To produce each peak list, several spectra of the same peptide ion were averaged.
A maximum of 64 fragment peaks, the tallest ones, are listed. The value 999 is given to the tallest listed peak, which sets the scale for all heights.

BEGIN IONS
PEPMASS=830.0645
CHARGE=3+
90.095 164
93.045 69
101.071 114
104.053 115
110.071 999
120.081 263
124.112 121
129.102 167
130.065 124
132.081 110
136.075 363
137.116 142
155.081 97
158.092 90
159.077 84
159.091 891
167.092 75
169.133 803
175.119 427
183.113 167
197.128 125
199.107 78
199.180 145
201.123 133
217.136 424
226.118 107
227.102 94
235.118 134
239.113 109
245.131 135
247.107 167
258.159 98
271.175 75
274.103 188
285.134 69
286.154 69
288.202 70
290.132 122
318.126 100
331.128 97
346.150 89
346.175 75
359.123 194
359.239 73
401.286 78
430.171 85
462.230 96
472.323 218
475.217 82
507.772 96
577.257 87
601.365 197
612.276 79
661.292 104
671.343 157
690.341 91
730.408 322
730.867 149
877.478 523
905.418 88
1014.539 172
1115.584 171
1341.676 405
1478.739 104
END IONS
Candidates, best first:
1. IMWVM[Carbamidomethyl]YEHPETHFEELALR: fair
2. IMWVMYEH[Carbamidomethyl]PETHFEELALR: speculative
3. IMWVMYE[Carbamidomethyl]HPETHFEELALR: speculative
The peaks do not settle the modification site.
Peak annotations (first sequence):
104.05 imm. M
110.07 imm. H
120.08 imm. F
136.08 imm. Y
158.09 y1-NH3
159.09 imm. W
175.12 y1
199.11 int PE-CO
217.14 a2
227.10 int PE
235.12 int HP
239.11 int TH
245.13 b2
258.16 int WV-CO
271.18 y2-NH3
285.13 int HF
286.15 int WV
288.20 y2
290.13 int MW-CO
318.13 int MW
359.24 y3
430.17 int YEH
472.32 y4
507.77 y8++
601.37 y5
612.28 int PETHF
671.34 y11++
730.41 y6
730.87 y12-H2O++
877.48 y7
1014.54 y8
1115.58 y9
1341.68 y11
1478.74 y12

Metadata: Organism: Escherichia coli. Fragmentation | HCD.